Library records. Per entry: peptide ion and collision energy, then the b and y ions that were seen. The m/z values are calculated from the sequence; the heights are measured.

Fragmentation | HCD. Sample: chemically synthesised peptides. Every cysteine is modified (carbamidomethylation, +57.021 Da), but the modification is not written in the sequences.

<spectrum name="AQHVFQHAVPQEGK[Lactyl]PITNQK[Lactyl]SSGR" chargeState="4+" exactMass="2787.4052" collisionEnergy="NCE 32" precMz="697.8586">
<mz_values>175.119 200.103 232.140 319.172 337.162 367.693 406.204 424.712 424.715 436.230 458.230 460.230 475.239 509.764 558.291 580.307 583.299 606.321 622.320 647.671 647.673 686.841 693.359 708.876 711.357 715.352 734.379 815.410 848.416 848.422 885.953 919.453 920.479 935.487 949.470 971.003 971.005 1018.522 1062.554 1092.053 1159.607 1243.633 1429.697 1629.813</mz_values>
<intensity_values>2934 1069 550 1814 1186 209 3728 1970 1970 1170 93 2824 270 1266 744 2315 1642 2597 531 631 631 1356 510 73 917 276 2907 2109 4990 4990 117 1734 1605 1014 7577 162 162 9999 1494 169 5219 124 197 43</intensity_values>
<label>"y1" "b2" "y2" "y3" "b3" "y6^2+" "y4" "b7^2+" "y7^2+" "b4" "b12^3+" "b8^2+" "y8^2+" "b9^2+" "b10^2+" "y10^2+" "b5" "y5" "b11^2+" "b17^3+" "y17^3+" "b12^2+" "y18^3+" "y12^2+" "b6" "b13^2+" "y6" "b14^2+" "b7" "y7" "y15^2+" "b8" "b16^2+" "y16^2+" "y8" "b17^2+" "y17^2+" "b9" "y9" "b19^2+" "y10" "b11" "b13" "b14"</label>
</spectrum>

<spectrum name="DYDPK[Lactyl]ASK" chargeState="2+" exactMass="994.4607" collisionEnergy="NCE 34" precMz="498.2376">
<mz_values>147.113 234.145 279.098 301.679 305.182 440.724 505.298 602.351 717.378 849.362</mz_values>
<intensity_values>9999 641 2734 868 1371 603 815 8505 3686 3271</intensity_values>
<label>"y1" "y2" "b2" "y5^2+" "y3" "y7^2+" "y4" "y5" "y6" "b7"</label>
</spectrum>

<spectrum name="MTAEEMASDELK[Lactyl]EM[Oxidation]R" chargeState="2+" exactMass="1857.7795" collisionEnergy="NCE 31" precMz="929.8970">
<mz_values>175.119 233.095 304.133 322.154 433.175 451.197 562.218 651.313 764.397 893.440 966.354 1008.467 1095.499 1166.536 1297.576 1426.619 1626.699</mz_values>
<intensity_values>5766 6259 639 1833 5888 1938 2668 2634 3176 3672 254 1394 9999 6298 783 1368 1504</intensity_values>
<label>"y1" "b2" "b3" "y2" "b4" "y3" "b5" "y4" "y5" "y6" "b9" "y7" "y8" "y9" "y10" "y11" "y13"</label>
</spectrum>

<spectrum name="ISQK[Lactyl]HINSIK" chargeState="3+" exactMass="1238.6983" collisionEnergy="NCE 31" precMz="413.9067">
<mz_values>147.113 201.123 260.197 329.182 333.682 347.229 356.211 447.246 456.269 461.272 490.762 520.298 563.814 574.356 666.357 711.415 779.441 893.484 911.531 980.516 1039.589</mz_values>
<intensity_values>4419 957 596 432 133 358 713 184 1443 1507 98 570 9999 1500 903 2168 46 26 1571 382 23</intensity_values>
<label>"y1" "b2" "y2" "b3" "b5^2+" "y3" "y6^2+" "b7^2+" "y7^2+" "y4" "b8^2+" "y8^2+" "y9^2+" "y5" "b5" "y6" "b6" "b7" "y7" "b8" "y8"</label>
</spectrum>